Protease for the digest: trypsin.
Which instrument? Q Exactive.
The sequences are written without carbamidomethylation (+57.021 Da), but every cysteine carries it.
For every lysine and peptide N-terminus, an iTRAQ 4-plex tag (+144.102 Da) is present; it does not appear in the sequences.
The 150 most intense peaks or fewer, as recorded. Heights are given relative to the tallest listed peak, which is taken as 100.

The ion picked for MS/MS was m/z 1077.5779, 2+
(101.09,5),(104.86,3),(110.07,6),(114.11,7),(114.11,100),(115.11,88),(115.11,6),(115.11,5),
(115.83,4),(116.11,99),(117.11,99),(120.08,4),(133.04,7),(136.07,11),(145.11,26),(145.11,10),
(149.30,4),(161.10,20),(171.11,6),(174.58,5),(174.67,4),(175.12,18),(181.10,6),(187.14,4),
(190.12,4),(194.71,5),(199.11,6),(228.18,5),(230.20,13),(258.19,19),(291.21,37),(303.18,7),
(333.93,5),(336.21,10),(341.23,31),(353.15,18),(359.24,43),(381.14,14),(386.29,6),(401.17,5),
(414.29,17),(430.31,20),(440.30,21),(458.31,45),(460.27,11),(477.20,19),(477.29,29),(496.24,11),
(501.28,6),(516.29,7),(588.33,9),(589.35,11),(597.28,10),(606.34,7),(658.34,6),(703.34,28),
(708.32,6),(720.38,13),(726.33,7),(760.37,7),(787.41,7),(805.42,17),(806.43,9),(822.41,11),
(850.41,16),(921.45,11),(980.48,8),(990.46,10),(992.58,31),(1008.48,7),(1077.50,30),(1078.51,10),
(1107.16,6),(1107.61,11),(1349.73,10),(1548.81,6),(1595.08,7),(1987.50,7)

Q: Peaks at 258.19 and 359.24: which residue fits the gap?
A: The step is 101.05; threonine (T) has residue mass 101.05 and matches it.

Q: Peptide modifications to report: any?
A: No reportable modification.

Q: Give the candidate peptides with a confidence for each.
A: LTVMTDLEDKNEWK
Confidence in the match: 0.99

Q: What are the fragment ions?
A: 291.21 (y1) | 477.29 (y2) | 606.34 (y3) | 720.38 (y4) | 992.58 (y5) | 1107.61 (y6) | 1349.73 (y8) | 258.19 (b1) | 359.24 (b2) | 458.31 (b3) | 589.35 (b4) | 805.42 (b6) | 1548.81 (b11) | 460.27 (y2-NH3) | 588.33 (y3-H2O) | 341.23 (b2-H2O) | 440.30 (b3-H2O) | 787.41 (b6-H2O) | 230.20 (a1) | 430.31 (a3) | 516.29 (int. KNE) | 145.11 (cleaved tag) | 114.11 (tag reporter) | 114.11 (tag reporter) | 115.11 (tag reporter) | 115.11 (tag reporter) | 115.11 (tag reporter) | 116.11 (tag reporter) | 117.11 (tag reporter) | 806.43 (b6 iso1)